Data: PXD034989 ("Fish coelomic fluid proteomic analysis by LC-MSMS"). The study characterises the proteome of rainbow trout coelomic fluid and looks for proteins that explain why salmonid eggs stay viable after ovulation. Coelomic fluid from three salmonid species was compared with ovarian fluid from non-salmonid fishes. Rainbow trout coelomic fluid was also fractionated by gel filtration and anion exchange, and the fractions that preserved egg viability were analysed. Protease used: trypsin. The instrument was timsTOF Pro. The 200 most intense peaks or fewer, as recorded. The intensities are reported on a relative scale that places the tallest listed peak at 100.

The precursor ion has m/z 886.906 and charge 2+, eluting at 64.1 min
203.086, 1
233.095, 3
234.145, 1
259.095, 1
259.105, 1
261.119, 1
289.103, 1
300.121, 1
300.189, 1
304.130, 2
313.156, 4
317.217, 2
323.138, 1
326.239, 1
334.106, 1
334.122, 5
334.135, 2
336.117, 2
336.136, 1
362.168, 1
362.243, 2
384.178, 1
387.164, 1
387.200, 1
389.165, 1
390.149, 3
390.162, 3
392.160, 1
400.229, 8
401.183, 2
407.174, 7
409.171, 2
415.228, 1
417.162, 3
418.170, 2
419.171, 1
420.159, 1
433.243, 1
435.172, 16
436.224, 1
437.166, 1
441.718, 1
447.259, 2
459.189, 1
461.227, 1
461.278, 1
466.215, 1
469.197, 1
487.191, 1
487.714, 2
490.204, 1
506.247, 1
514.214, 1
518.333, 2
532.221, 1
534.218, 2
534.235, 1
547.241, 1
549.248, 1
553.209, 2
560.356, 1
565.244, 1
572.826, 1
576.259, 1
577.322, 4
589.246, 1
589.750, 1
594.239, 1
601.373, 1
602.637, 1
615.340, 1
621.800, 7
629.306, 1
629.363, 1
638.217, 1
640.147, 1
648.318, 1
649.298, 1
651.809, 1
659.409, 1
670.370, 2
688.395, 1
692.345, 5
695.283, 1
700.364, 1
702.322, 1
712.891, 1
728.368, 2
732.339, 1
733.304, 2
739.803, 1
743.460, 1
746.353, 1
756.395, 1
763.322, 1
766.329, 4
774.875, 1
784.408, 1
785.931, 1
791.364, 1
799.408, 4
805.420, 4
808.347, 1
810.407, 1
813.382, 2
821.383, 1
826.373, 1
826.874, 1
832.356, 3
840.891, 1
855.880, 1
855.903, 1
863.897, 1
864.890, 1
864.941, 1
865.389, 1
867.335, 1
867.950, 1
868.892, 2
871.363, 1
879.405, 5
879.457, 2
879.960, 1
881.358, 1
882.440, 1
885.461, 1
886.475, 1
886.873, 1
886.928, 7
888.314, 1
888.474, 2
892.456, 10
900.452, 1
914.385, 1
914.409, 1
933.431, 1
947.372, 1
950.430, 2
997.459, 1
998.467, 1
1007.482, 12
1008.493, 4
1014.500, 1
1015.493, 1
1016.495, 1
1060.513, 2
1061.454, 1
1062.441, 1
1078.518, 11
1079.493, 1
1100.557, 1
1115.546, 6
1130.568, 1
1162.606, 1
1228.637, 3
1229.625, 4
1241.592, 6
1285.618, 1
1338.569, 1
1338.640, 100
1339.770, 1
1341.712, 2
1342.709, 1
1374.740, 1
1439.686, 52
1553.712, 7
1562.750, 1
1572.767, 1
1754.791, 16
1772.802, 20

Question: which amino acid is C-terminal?
K, that is, lysine.

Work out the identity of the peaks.
577.32 y5, 692.35 y6, 805.42 y7, 892.46 y8, 1007.48 y9, 1078.52 y10, 1241.59 y11, 1338.64 y12, 1439.69 y13, 821.38 y15^2, 203.09 b2, 334.12 b3, 435.17 b4, 532.22 b5, 695.28 b6, 766.33 b7, 881.36 b8, 1060.51 y10-H2O, 1553.71 y14-NH3, 417.16 b4-H2O, 514.21 b5-H2O, 407.17 a4, 1772.80 p, 233.10 int MT, 304.13 int AMT, 362.17 int TPY, 401.18 int AMTP, 437.17 int YADS, 534.22 int PYADS, 1008.49 y9+i

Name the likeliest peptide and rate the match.
MAMTPYADSLDSETLK
Estimated confidence: 0.99
Further peaks fit a co-eluting peptide: VFSVIITNTADNVPQR (2+, m/z 887.47): 400.23 y3, 433.24 b4, 659.41 b6, 728.37 y6, 799.41 y7, 900.45 y8, 1014.50 y9, 1115.55 y10, 1341.71 y12